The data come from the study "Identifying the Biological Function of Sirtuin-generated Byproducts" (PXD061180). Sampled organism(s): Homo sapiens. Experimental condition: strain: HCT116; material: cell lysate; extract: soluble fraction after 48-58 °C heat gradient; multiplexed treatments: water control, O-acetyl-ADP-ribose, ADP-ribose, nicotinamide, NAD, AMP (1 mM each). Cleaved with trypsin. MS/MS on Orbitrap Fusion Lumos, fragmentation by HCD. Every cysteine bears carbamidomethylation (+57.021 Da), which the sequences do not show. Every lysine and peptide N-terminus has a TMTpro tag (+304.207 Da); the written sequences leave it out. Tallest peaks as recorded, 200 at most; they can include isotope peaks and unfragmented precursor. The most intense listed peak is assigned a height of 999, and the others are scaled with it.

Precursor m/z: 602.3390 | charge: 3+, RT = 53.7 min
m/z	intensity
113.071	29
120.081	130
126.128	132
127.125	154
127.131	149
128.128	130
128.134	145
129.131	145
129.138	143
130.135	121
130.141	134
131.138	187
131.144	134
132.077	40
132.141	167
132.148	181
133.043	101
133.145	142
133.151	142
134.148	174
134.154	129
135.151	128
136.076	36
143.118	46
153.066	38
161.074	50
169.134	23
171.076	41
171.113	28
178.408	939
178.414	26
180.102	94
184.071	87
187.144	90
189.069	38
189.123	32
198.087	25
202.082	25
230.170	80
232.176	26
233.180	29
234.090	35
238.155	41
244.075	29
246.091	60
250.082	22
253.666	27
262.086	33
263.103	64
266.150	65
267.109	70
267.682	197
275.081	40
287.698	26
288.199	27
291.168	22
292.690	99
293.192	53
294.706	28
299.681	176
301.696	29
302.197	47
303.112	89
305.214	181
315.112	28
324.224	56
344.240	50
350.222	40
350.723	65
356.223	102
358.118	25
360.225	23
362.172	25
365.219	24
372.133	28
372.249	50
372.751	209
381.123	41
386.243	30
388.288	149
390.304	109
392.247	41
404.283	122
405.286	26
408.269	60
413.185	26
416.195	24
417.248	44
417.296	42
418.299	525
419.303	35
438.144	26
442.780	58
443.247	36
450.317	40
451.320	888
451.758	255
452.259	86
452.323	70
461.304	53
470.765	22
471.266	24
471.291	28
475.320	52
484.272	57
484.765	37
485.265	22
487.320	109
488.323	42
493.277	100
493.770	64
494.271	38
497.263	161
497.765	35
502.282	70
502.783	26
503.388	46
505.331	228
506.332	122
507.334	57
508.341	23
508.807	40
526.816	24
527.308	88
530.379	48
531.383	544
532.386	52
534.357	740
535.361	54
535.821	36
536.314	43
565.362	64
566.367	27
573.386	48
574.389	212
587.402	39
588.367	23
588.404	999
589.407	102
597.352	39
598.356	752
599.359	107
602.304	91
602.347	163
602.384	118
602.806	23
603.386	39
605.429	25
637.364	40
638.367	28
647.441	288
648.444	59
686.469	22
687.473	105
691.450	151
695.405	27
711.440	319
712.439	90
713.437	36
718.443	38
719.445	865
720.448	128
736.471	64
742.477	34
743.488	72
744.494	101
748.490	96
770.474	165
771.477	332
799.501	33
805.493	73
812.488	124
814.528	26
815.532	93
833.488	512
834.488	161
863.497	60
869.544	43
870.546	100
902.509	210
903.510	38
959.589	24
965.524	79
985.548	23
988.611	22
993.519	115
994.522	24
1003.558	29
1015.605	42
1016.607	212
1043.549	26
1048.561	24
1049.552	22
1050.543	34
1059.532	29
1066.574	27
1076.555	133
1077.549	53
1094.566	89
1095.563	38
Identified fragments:
* 451.32 = y(1)
* 598.36 = y(2)
* 299.68 = y(2)^2
* 711.44 = y(3)
* 356.22 = y(3)^2
* 812.49 = y(4)
* 418.30 = b(1)
* 531.38 = b(2)
* 588.40 = b(3)
* 719.45 = b(4)
* 833.49 = b(5)
* 993.52 = b(6)
* 1094.57 = b(7)
* 534.36 = y(2)-CH4SO
* 267.68 = y(2)-CH4SO^2
* 291.17 = y(2)-NH3^2
* 647.44 = y(3)-CH4SO
* 324.22 = y(3)-CH4SO^2
* 748.49 = y(4)-CH4SO
* 1076.56 = b(7)-H2O
* 390.30 = a(1)
* 503.39 = a(2)
* 691.45 = a(4)
* 805.49 = a(5)
* 965.52 = a(6)
* 1066.57 = a(7)
* 143.12 = int(IG-CO)
* 161.07 = int(GM-CO)
* 171.11 = int(IG)
* 189.07 = int(GM)
* 234.09 = int(CT-CO)
* 244.08 = int(CT-H2O)
* 246.09 = int(MN)
* 262.09 = int(CT)
* 275.08 = int(NC)
* 303.11 = int(GMN)
* 362.17 = int(TLM[Oxidation])
* 416.20 = int(IGMN)
* 133.04 = imm. C(cam)
* 305.21 = whole tag
* 126.13 = reporter ion
* 127.13 = reporter ion
* 127.13 = reporter ion
* 128.13 = reporter ion
* 128.13 = reporter ion
* 129.13 = reporter ion
* 129.14 = reporter ion
* 130.14 = reporter ion
* 130.14 = reporter ion
* 131.14 = reporter ion
* 131.14 = reporter ion
* 132.14 = reporter ion
* 132.15 = reporter ion
* 133.15 = reporter ion
* 133.15 = reporter ion
* 134.15 = reporter ion
* 134.15 = reporter ion
* 135.15 = reporter ion
* 419.30 = b(1) 13C
* 452.32 = y(1) 13C
* 532.39 = b(2) 13C
* 535.36 = y(2)-CH4SO 13C
* 589.41 = b(3) 13C
* 599.36 = y(2) 13C
* 648.44 = y(3)-CH4SO 13C
* 712.44 = y(3) 13C
* 713.44 = y(3) 13C2
* 720.45 = b(4) 13C
* 834.49 = b(5) 13C
* 994.52 = b(6) 13C
* 1095.56 = b(7) 13C
Putative peptide: LIGMNCTLM[Oxidation]K (near certain)
Mods: oxidation on M9
Elemental formula: C65[13C]14H139N15[15N]4O21S3
Precursor mass error: +2.5 ppm
Share of listed intensity explained: 59%
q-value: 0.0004
Taxon: Homo sapiens